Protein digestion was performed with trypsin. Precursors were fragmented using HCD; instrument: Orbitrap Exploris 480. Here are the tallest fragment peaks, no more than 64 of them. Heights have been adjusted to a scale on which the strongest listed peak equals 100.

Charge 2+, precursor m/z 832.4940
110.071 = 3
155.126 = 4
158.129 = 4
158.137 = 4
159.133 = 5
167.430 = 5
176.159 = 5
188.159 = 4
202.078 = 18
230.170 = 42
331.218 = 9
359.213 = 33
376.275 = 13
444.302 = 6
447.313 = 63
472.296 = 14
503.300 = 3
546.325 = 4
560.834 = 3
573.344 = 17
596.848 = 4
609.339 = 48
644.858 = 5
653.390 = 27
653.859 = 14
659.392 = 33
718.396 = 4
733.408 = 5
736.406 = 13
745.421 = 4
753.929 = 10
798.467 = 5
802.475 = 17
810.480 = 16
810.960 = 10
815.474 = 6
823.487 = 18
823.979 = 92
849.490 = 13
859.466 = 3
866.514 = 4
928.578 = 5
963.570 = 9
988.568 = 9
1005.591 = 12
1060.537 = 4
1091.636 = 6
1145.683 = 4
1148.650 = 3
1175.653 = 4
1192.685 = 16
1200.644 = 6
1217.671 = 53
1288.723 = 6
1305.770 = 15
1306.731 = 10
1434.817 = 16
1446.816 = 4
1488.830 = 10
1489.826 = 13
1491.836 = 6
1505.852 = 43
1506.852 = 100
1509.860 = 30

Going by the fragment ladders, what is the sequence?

Charge 2+ and m/z 832.4940 put the neutral mass of the precursor at 1662.973 Da.

Series: y; read from: C-terminus; start: water plus a proton (19.018):
y1 376.275: +357.257 = K(+229.16)
y2 447.313: +71.038 = A
y4 659.392: +212.079 = a gap that could be D + P
y6 928.578: +269.186 = a gap that could be L/I + R
y7 1091.636: +163.058 = Y
y8 1192.685: +101.049 = T
y9 1305.770: +113.085 = L/I
Between the last y ion and the whole peptide (MH+): 358.21 = E with the terminal +229.16

Beginning at a proton (1.007), read the b ions from the N-terminus:
b1 359.213: +358.206 = E with the terminal +229.16
b2 472.296: +113.083 = L/I
b3 573.344: +101.048 = T
b4 736.406: +163.062 = Y
b5 849.490: +113.084 = L/I
b6 1005.591: +156.101 = R
b8 1217.671: +212.080 = a gap that could be D + P
End of the b ladder to MH+ - H2O: 428.30 = a gap that could be A + K(+229.16)

Combined: [TMT6plex]-ELTYLR[212.080 Da]AK[TMT6plex]. These steps give only the mass of each gap. Read L as L or I.

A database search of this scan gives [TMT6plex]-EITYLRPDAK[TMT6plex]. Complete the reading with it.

212.080: PD, 212.080 by calculation
Calculated mass 1662.971 Da; observed 1662.973 Da.

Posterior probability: 0.99
Peak identities:
376.275 y(1)
447.313 y(2)
659.392 y(4)
928.578 y(6)
1091.636 y(7)
546.325 y(7) 2+
1192.685 y(8)
596.848 y(8) 2+
1305.770 y(9)
653.390 y(9) 2+
359.213 b(1)
472.296 b(2)
573.344 b(3)
736.406 b(4)
849.490 b(5)
1005.591 b(6)
503.300 b(6) 2+
1217.671 b(8)
609.339 b(8) 2+
644.858 b(9) 2+
798.467 y(5)-NH3
1175.653 y(8)-NH3
718.396 b(4)-H2O
988.568 b(6)-NH3
1200.644 b(8)-NH3
331.218 a(1)
444.302 a(2)
823.487 parent-H2O 2+
823.979 parent-NH3 2+
230.170 whole tag